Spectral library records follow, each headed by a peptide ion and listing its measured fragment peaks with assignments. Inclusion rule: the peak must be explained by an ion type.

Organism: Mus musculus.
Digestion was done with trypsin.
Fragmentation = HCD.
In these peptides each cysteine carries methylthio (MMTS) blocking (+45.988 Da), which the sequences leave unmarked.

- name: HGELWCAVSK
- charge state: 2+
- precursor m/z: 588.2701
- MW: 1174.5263
mz	Rel. Int. (%)	ion
147.113	34.9	y1
167.093	4.7	a2
195.088	41.3	b2
216.134	23.1	y2-H2O
234.145	100.0	y2
306.120	14.7	b3-H2O
324.130	23.7	b3
333.213	21.0	y3
386.649	7.9	b6²⁺
404.250	8.9	y4
409.220	5.4	a4
422.168	9.6	b7²⁺
437.214	17.8	b4
553.246	15.2	y5
579.265	18.6	p-H2O²⁺
595.296	5.8	a5
623.294	22.3	b5
739.326	17.1	y6
744.295	4.5	a6
772.290	33.3	b6
815.332	14.0	a7
843.327	90.7	b7
852.411	18.5	y7
914.397	19.3	a8
942.396	51.3	b8
981.453	27.6	y8
1011.417	5.5	b9-H2O
1029.429	13.3	b9
1038.474	79.0	y9
//
Probability: 99%

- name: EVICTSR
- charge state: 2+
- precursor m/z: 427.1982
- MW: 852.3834
mz	Rel. Int. (%)	ion
60.045	6.7	S immonium
72.081	10.2	V immonium
74.061	5.6	T immonium
84.045	7.9	E-H2O immonium
86.097	100.0	L/I immonium
102.055	9.3	a1
175.119	7.5	y1
201.123	25.7	a2
211.107	4.5	b2-H2O
229.118	8.0	b2
245.126	2.9	y2-NH3
262.150	4.4	y2
363.198	13.9	y3
512.195	41.6	y4
625.281	11.8	y5
//
Probability: 98%